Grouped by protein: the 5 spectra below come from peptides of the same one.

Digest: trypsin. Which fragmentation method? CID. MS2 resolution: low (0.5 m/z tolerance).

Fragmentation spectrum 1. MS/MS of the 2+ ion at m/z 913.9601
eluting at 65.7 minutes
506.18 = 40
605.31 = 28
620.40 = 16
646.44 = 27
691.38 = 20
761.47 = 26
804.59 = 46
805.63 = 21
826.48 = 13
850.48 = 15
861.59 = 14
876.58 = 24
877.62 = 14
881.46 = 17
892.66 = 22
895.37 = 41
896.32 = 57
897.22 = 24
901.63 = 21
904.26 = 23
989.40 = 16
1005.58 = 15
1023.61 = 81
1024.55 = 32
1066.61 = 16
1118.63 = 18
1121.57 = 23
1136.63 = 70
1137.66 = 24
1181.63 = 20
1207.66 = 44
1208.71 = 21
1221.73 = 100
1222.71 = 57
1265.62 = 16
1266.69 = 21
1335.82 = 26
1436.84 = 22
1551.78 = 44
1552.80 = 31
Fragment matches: y6 at 646.44; y7 +D at 761.47; y8 +D at 876.58; y9 +F at 1023.61; y10 +I at 1136.63; y11 +A at 1207.66; y13 +GA at 1335.82; y14 +T at 1436.84; y15 +D at 1551.78; b6 at 620.40; b7 +A at 691.38; b8 +I at 804.59; b10 +FD at 1066.61; b11 +D at 1181.63; y9-H2O at 1005.58; y10-H2O at 1118.63; b8 13C at 805.63; y8 13C at 877.62; y9 13C at 1024.55; y10 13C at 1137.66; y11 13C at 1208.71; y15 13C at 1552.80
Likeliest peptide: FKDTGAAIFDDVSAIEK (0.99)

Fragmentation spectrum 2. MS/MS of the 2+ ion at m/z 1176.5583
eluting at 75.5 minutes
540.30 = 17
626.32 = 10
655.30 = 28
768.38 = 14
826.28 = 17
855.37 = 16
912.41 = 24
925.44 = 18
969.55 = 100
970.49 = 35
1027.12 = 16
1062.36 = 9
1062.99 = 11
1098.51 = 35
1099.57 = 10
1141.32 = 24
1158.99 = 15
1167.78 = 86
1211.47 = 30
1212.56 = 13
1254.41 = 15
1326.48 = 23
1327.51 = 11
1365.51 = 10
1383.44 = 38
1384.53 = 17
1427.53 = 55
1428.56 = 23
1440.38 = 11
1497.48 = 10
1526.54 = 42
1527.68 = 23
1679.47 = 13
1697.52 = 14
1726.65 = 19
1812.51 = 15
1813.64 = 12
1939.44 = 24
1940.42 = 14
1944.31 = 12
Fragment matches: y4 at 540.30; y5 +D at 655.30; y6 +I at 768.38; y7 +S at 855.37; y8 +G at 912.41; y9 +G at 969.55; y10 +E at 1098.51; y11 +L at 1211.47; y12 +D at 1326.48; y13 +T at 1427.53; y14 +V at 1526.54; y16 +SI at 1726.65; y19²⁺ +NPD at 1027.12; y20²⁺ +A at 1062.36; b6 at 626.32; b8 +SI at 826.28; b9 +V at 925.44; b11 +TD at 1141.32; b12 +L at 1254.41; b13 +E at 1383.44; b14 +G at 1440.38; b15 +G at 1497.48; b17 +SI at 1697.52; b18 +D at 1812.51; b13-H2O at 1365.51; p-H2O²⁺ at 1167.78; y9 13C at 970.49; y10 13C at 1099.57; y11 13C at 1212.56; y12 13C at 1327.51; b13 13C at 1384.53; y13 13C at 1428.56; y14 13C at 1527.68; b18 13C at 1813.64
Likeliest peptide: VEANPDSIVTDLEGGSIDMYAR (0.99)

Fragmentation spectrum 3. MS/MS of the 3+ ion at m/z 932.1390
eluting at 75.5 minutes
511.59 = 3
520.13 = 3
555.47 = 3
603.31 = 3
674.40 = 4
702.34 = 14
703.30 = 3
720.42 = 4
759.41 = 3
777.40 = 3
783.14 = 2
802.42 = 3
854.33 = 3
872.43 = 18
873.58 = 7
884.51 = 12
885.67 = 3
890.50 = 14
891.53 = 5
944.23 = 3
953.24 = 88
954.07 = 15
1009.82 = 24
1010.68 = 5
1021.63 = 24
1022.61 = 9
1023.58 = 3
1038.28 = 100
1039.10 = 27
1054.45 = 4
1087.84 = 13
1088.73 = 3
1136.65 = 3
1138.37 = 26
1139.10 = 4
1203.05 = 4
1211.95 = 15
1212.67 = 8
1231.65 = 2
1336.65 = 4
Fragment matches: y7 at 674.40; y10 +PHI at 1021.63; y11 +D at 1136.65; y13 +SL at 1336.65; y15²⁺ +LD at 783.14; y18²⁺ +PQD at 953.24; y19²⁺ +I at 1009.82; y20²⁺ +G at 1038.28; y22²⁺ +TV at 1138.37; y23²⁺ +F at 1211.95; y25³⁺ +EV at 884.51; b5 at 520.13; b7 +TV at 720.42; b8 +G at 777.40; b9 +I at 890.50; b7-H2O at 702.34; b9-H2O at 872.43; b12-H2O at 1212.67; y21²⁺ or b21-H2O²⁺ at 1087.84; b7-H2O 13C at 703.30; b9-H2O 13C at 873.58; b9 13C at 891.53; y10 13C at 1022.61
Likeliest peptide: SGEVFTVGIPQDLDSLDPHIAQAAGTR (0.99)

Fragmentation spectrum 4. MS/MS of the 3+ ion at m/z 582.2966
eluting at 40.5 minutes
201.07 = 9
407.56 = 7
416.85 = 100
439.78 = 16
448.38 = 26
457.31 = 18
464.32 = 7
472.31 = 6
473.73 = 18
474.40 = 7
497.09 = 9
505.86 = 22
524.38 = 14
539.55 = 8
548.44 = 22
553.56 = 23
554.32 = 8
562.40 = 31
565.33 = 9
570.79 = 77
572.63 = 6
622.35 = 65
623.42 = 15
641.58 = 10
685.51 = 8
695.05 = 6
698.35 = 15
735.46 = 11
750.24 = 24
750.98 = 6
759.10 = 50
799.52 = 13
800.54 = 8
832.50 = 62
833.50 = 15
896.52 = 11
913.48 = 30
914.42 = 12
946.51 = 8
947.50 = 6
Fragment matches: y4 at 464.32; y5 +T at 565.33; y6 +G at 622.35; y7 +I at 735.46; y8 +P at 832.50; y8²⁺ at 416.85; y9 +N at 946.51; y9²⁺ at 473.73; y10²⁺ +T at 524.38; y13²⁺ +DPE at 695.05; y14²⁺ +K at 759.10; b4 at 472.31; b6 +PE at 698.35; b7 +T at 799.52; b8 +N at 913.48; b8²⁺ at 457.31; b9²⁺ +P at 505.86; b10²⁺ +I at 562.40; b12²⁺ +GT at 641.58; b8-H2O²⁺ at 448.38; b10-H2O²⁺ at 553.56; a2 at 201.07; y6 13C at 623.42; b7 13C at 800.54; y8 13C at 833.50; b8 13C at 914.42; y9 13C at 947.50
Likeliest peptide: DIKDPETNPIGTGPYK (0.99)

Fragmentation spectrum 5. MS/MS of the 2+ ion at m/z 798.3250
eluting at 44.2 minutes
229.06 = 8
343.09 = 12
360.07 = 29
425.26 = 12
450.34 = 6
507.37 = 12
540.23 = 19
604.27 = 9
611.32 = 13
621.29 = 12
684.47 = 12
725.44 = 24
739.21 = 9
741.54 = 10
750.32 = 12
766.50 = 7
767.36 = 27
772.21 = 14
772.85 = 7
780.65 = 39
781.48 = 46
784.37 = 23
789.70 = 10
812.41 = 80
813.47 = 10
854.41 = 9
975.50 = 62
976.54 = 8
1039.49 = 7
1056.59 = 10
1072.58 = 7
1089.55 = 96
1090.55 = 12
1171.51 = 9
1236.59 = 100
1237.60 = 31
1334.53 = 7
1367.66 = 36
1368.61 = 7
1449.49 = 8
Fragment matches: y3 +YDK at 425.26; y4 +D at 540.23; y5 +A at 611.32; y6 +N at 725.44; y7 +S at 812.41; y8 +Y at 975.50; y9 +N at 1089.55; y10 +F at 1236.59; y11 +M at 1367.66; y11²⁺ at 684.47; y12²⁺ +N at 741.54; b2 +NN at 229.06; b3 +M at 360.07; b4 +F at 507.37; b5 +N at 621.29; b6 +Y at 784.37; b9 +SNA at 1056.59; b10 +D at 1171.51; b11 +Y at 1334.53; b12 +D at 1449.49; y9-NH3 at 1072.58; b3-NH3 at 343.09; b5-NH3 at 604.27; b6-H2O at 766.50; b6-NH3 at 767.36; b7-NH3 at 854.41; b9-NH3 at 1039.49; p-H2O²⁺ at 789.70; y7 13C at 813.47; y8 13C at 976.54; y9 13C at 1090.55; y10 13C at 1237.60; y11 13C at 1368.61
Likeliest peptide: NNMFNYSNADYDK (0.99)

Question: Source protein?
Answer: Peptide/nickel transport system substrate-binding protein (SAMN02745229_00618, A0A1M5TTC9, Butyrivibrio fibrisolvens).

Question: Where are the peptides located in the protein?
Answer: SGEVFTVGIPQDLDSLDPHIAQAAGTR (36-62), FKDTGAAIFDDVSAIEK (126-142), DIKDPETNPIGTGPYK (171-186), VEANPDSIVTDLEGGSIDMYAR (220-241), NNMFNYSNADYDK (424-436).

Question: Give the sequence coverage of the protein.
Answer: Sequence coverage: 95/503 residues, 19%.